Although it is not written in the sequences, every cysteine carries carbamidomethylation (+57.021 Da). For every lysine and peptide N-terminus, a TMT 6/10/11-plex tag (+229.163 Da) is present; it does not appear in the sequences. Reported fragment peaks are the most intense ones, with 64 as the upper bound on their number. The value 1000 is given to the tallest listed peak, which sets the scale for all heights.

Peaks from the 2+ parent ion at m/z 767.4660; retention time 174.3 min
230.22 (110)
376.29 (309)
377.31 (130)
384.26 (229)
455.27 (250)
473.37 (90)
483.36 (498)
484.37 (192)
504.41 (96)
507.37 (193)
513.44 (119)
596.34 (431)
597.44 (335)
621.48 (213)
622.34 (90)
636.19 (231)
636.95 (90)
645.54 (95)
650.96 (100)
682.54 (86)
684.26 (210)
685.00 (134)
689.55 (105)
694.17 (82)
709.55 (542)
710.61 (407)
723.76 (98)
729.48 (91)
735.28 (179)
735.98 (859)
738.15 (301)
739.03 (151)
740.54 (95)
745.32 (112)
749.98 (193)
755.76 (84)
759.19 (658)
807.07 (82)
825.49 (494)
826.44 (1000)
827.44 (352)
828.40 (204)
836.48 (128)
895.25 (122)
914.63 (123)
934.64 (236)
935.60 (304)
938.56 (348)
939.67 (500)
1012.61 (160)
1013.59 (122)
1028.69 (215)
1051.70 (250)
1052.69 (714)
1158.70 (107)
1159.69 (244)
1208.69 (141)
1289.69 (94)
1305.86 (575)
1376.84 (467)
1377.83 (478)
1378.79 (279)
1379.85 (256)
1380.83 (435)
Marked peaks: 376.29 is y(1), 507.37 is y(2), 621.48 is y(3), 825.49 is y(5), 938.56 is y(6), 1051.70 is y(7), 384.26 is b(2), 483.36 is b(3), 596.34 is b(4), 709.55 is b(5), 1158.70 is b(9), 455.27 is a(3), 484.37 is b(3)+i, 622.34 is y(3)+i
Sequence: PGVLLGFNMK
Conf.: 0.99
Monoisotopic mass: 1532.9155 Da; Precursor mass error: +1.3 ppm; Bonds covered: 7 of 9; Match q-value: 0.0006; Protein: Activity-dependent neuroprotector homeobox protein (ADNP, Q9H2P0); Position in protein: 820-829; Species: Homo sapiens; Residues the ladder does not order: P1-G2, G6-F7

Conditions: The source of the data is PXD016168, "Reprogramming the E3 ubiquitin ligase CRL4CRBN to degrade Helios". In terms of species, the sample is from Homo sapiens. The proteins underwent trypsin digestion. The instrument in this experiment was Orbitrap Fusion Lumos; ions were fragmented by CID. Fragment masses are of low resolution, good to about 0.5 m/z.